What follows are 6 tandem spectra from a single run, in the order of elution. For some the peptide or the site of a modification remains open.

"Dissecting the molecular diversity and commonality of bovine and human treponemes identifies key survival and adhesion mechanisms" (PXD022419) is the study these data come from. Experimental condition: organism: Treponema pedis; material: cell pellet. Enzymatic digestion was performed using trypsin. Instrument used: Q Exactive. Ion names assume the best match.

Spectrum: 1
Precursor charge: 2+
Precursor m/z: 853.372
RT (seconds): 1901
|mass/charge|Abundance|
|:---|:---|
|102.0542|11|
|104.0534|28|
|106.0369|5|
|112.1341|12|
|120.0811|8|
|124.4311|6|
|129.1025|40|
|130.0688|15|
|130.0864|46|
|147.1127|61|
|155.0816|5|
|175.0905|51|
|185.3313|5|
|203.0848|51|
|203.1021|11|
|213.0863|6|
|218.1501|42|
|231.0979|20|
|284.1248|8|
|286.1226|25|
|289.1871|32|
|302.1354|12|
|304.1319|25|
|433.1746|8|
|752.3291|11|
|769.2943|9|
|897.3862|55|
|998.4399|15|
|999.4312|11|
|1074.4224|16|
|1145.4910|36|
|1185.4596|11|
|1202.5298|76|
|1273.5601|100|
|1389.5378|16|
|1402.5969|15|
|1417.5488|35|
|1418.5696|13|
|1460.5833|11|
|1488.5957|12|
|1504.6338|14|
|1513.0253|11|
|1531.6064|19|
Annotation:
- 147.1127: y1
- 218.1501: y2
- 289.1871: y3
- 897.3862: y9
- 998.4399: y10
- 1202.5298: y12
- 1273.5601: y13
- 1402.5969: y14
- 752.3291: y15^2
- 203.0848: b2
- 304.1319: b3
- 433.1746: b4
- 1417.5488: b14
- 1488.5957: b15
- 129.1025: y1-H2O
- 130.0864: y1-NH3
- 286.1226: b3-H2O
- 175.0905: a2
- 203.1021: internal-TE-CO
- 213.0863: internal-TE-H2O
- 231.0979: internal-TE
- 284.1248: internal-ATE-H2O
- 302.1354: internal-ATE
- 102.0542: Imm-E
- 104.0534: Imm-M
- 120.0811: Imm-F
Suggested sequence: MATEAGFTPSEGSEAAK plus a sodium ion in place of a proton (+21.982 Da), site not determined
Conf.: 90%
Precursor neutral mass: 1704.729 Da

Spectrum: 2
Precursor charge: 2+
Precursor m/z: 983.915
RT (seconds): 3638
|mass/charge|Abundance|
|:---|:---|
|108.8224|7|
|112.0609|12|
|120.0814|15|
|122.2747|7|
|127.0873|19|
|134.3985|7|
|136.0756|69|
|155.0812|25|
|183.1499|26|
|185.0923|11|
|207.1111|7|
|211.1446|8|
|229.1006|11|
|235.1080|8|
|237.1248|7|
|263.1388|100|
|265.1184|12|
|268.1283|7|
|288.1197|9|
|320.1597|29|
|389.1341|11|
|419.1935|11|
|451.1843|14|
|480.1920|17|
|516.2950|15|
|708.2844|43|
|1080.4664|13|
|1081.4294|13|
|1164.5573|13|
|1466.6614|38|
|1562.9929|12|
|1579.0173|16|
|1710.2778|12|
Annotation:
- 263.1388: y2
- 320.1597: y3
- 480.1920: y4
- 708.2844: y6
- 235.1080: b2
- 451.1843: b4
- 207.1111: a2
- 127.0873: internal-GP-CO
- 155.0812: internal-GP
- 185.0923: internal-PS
- 229.1006: internal-PM
- 237.1248: internal-TY-CO
- 265.1184: internal-TY
- 288.1197: internal-ADT
- 389.1341: internal-PMC[+57.0215]
- 120.0814: Imm-F
- 136.0756: Imm-Y
Suggested sequence: YADTYATTPSTSPMC[+57.0215]GPF
Conf.: 90%
Precursor neutral mass: 1965.815 Da; Termini: one end was not made by the enzyme

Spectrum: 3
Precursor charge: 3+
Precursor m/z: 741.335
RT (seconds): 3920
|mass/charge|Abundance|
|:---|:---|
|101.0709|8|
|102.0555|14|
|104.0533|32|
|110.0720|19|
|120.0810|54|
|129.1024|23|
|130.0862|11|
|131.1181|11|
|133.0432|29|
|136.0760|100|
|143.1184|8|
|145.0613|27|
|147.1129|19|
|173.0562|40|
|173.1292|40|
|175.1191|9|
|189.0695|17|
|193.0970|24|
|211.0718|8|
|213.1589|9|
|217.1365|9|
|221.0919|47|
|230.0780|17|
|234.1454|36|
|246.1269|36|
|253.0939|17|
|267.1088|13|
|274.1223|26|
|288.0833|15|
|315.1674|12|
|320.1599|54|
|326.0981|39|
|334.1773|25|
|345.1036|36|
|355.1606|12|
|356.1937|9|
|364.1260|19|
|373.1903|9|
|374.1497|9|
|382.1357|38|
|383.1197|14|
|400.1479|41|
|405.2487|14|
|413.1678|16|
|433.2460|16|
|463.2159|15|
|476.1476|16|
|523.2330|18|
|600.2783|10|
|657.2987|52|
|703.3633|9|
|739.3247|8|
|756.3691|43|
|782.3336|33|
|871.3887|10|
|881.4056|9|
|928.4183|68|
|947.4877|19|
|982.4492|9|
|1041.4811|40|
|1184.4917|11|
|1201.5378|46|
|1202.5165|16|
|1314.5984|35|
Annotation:
- 147.1129: y1
- 234.1454: y2
- 463.2159: y4
- 600.2783: y5
- 657.2987: y6
- 756.3691: y7
- 871.3887: y8
- 928.4183: y9
- 1041.4811: y10
- 1201.5378: y11
- 1314.5984: y12
- 173.0562: b2
- 288.0833: b3
- 345.1036: b4
- 476.1476: b5
- 129.1024: y1-H2O
- 130.0862: y1-NH3
- 739.3247: y7-NH3
- 1184.4917: y11-NH3
- 145.0613: a2
- 189.0695: internal-GM
- 193.0970: internal-GY-CO
- 213.1589: internal-VL
- 221.0919: internal-GY
- 230.0780: internal-ND
- 246.1269: internal-LC[+57.0215]-CO
- 274.1223: internal-LC[+57.0215]
- 320.1599: internal-GYV
- 334.1773: internal-LGY
- 373.1903: internal-VLC[+57.0215]
- 433.2460: internal-LGYV
- 104.0533: Imm-M
- 110.0720: Imm-H
- 133.0432: Imm-C(cam)
- 136.0760: Imm-Y
Suggested sequence: N[+0.9840]GDGMLGYVLC[+57.0215]IGDVGHNDSK
Conf.: 98%
Precursor neutral mass: 2220.983 Da

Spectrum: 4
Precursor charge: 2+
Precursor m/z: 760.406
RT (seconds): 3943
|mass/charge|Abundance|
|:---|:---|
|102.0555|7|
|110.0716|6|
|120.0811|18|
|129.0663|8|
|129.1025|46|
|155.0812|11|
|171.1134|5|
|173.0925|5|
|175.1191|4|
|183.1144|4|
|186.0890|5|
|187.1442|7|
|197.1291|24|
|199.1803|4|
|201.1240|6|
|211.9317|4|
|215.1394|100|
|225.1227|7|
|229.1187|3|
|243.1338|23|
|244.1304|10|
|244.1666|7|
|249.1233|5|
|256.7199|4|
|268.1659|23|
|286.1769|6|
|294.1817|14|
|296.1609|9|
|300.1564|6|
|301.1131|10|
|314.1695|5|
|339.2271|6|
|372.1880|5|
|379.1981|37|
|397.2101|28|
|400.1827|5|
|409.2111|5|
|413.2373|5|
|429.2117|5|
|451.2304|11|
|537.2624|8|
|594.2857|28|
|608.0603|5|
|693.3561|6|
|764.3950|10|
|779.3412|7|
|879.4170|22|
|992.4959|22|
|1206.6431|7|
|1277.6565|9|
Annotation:
- 294.1817: y2
- 409.2111: y3
- 537.2624: y5
- 594.2857: y6
- 693.3561: y7
- 764.3950: y8
- 879.4170: y9
- 992.4959: y10
- 1206.6431: y12
- 1277.6565: y13
- 243.1338: b2
- 314.1695: b3
- 225.1227: b2-H2O
- 296.1609: b3-H2O
- 397.2101: b4-H2O
- 102.0555: a1
- 215.1394: a2
- 286.1769: a3
- 129.0663: internal-GA
- 155.0812: internal-AT-H2O
- 171.1134: internal-AV
- 173.0925: internal-AT
- 201.1240: internal-LD-CO
- 229.1187: internal-LD
- 244.1304: internal-DK
- 300.1564: internal-LDA
- 301.1131: internal-GGAD
- 372.1880: internal-GADK
- 413.2373: internal-LLDA
- 120.0811: Imm-F
Suggested sequence: EIATLLDAVGGADKF
Conf.: 99%
Precursor neutral mass: 1518.797 Da; Termini: one end was not made by the enzyme

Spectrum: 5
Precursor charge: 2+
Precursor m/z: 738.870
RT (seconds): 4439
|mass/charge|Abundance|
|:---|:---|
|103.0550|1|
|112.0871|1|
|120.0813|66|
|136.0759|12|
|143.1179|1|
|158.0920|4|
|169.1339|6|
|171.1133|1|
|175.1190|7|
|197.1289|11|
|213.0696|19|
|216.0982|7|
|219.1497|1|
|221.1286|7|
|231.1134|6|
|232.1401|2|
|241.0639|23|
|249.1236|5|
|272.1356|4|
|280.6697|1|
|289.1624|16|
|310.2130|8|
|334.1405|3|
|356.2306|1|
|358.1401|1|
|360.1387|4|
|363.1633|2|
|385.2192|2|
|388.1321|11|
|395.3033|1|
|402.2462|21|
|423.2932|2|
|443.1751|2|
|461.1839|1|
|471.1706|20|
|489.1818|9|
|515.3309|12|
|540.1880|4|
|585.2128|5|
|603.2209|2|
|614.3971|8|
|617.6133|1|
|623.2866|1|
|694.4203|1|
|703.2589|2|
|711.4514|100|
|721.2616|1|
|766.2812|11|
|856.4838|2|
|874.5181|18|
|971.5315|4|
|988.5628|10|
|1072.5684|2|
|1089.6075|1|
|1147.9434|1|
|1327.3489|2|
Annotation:
- 175.1190: y1
- 232.1401: y2
- 289.1624: y3
- 402.2462: y4
- 515.3309: y5
- 614.3971: y6
- 711.4514: y7
- 356.2306: y7^2
- 874.5181: y8
- 988.5628: y9
- 1089.6075: y10
- 241.0639: b2
- 388.1321: b3
- 489.1818: b4
- 603.2209: b5
- 766.2812: b6
- 158.0920: y1-NH3
- 272.1356: y3-NH3
- 385.2192: y4-NH3
- 694.4203: y7-NH3
- 971.5315: y9-NH3
- 1072.5684: y10-NH3
- 471.1706: b4-H2O
- 585.2128: b5-H2O
- 213.0696: a2
- 360.1387: a3
- 461.1839: a4
- 143.1179: internal-LG-CO
- 169.1339: internal-PV-CO
- 171.1133: internal-LG
- 197.1289: internal-PV
- 216.0982: internal-TN
- 221.1286: internal-FT-CO
- 231.1134: internal-FT-H2O
- 249.1236: internal-FT
- 310.2130: internal-PVI
- 363.1633: internal-FTN
- 623.2866: internal-PFTNY
- 112.0871: Imm-R-NH3
- 120.0813: Imm-F
- 136.0759: Imm-Y
Suggested sequence: C[+39.9949]PFTNYPVILGGR
Conf.: 75%
Runners-up: none of these, probability 25%
Precursor neutral mass: 1475.725 Da

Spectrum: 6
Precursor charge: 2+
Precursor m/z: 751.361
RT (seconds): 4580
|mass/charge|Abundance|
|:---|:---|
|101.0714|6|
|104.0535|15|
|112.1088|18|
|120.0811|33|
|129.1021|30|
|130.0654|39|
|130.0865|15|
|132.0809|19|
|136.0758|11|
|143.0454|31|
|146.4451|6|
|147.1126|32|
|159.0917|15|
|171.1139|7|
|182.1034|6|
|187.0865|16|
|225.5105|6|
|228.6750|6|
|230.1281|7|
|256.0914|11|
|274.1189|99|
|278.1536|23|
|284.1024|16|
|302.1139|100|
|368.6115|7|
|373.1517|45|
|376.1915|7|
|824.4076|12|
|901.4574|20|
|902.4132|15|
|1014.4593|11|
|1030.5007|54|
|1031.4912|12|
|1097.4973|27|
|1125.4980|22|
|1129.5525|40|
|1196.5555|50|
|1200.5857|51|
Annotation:
- 147.1126: y1
- 278.1536: y2
- 1030.5007: y8
- 302.1139: b2
- 373.1517: b3
- 1125.4980: b9
- 129.1021: y1-H2O
- 130.0865: y1-NH3
- 284.1024: b2-H2O
- 274.1189: a2
- 1097.4973: a9
- 171.1139: internal-AV
- 101.0714: Imm-Q
- 104.0535: Imm-M
- 120.0811: Imm-F
- 159.0917: Imm-W
Suggested sequence: DWAVELFNQVMK + a sodium ion in place of a proton (+21.982 Da) (site open)
Conf.: 90%
Precursor neutral mass: 1500.707 Da